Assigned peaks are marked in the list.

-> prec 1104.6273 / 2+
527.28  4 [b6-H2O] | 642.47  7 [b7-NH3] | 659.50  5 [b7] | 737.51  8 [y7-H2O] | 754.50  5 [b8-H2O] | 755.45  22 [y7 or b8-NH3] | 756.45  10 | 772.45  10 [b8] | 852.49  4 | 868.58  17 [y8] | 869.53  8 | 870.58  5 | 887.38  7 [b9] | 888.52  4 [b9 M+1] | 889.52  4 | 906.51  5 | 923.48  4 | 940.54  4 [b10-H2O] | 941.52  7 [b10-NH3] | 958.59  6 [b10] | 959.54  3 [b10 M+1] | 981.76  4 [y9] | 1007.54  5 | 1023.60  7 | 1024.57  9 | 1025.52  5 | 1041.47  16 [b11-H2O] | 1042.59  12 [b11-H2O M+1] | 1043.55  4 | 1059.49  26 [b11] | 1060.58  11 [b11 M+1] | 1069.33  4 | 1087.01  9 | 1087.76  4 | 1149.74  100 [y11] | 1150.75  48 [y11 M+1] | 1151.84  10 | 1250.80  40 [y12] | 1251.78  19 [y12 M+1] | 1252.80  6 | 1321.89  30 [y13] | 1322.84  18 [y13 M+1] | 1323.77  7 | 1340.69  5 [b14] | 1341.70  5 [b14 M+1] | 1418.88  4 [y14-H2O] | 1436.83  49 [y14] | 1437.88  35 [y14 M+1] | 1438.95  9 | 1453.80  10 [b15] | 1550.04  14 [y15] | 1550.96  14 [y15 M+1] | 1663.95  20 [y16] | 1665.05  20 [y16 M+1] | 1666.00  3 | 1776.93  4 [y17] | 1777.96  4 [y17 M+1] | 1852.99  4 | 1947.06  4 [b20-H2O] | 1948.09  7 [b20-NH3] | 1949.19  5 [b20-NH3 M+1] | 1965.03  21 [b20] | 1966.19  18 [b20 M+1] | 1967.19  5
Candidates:
1) SSSGLLNLDATPAIIGEVLLPK - almost certain, 99%
PTMs: none
Elemental formula: C99H170N24O32
Precursor mass error: -0.6 ppm
Share of listed intensity explained: 84%
Bond coverage: 11 of 21
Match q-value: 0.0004
Measured neutral mass: 2207.240 Da

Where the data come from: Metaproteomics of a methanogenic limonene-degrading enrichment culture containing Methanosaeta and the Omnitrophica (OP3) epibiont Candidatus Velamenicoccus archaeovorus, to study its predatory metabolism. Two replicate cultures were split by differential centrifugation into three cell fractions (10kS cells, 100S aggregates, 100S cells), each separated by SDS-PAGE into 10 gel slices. Conditions of this sample: run type: fraction series; organism: Methanosaeta and Candidatus Velamenicoccus archaeovorus (enrichment culture); material: cells; medium: methanogenic medium with limonene as carbon source; fraction: gel slice 01. Protein digestion was performed with trypsin. Data were collected with CID fragmentation on LTQ Orbitrap Velos. Low-resolution MS/MS; allow 0.5 m/z on fragment masses.